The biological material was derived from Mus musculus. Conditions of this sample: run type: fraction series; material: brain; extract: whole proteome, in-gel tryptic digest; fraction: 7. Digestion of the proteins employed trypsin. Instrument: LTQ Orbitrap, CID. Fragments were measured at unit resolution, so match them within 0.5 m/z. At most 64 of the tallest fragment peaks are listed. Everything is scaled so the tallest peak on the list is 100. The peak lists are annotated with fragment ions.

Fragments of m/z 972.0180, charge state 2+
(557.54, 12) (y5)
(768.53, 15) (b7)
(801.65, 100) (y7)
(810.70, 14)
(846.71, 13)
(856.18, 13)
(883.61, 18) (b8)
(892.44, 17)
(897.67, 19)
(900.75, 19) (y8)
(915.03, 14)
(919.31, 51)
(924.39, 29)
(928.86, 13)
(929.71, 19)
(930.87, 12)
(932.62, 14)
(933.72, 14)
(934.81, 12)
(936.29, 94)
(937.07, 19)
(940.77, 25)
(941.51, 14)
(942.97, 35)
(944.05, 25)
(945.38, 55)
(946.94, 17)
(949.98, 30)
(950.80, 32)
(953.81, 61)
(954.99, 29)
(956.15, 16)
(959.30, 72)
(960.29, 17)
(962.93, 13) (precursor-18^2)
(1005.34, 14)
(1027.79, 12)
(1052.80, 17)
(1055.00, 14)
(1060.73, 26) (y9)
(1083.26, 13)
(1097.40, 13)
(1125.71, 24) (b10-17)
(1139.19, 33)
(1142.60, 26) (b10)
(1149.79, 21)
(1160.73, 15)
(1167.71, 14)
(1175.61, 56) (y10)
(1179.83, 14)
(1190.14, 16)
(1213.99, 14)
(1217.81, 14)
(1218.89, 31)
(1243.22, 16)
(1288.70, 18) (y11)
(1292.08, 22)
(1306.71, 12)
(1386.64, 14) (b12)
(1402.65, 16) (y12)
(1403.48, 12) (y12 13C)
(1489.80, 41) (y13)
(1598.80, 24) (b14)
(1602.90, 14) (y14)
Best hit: LNIISNLDC(cam)VN(deam)EVIGIR
Confidence in the match: 0.95
Lower-ranked matches: nothing close
Modified residues: carbamidomethylation on C9 and deamidation on N11
Monoisotopic mass: 1942.0194 Da
Precursor neutral mass: 1942.021 Da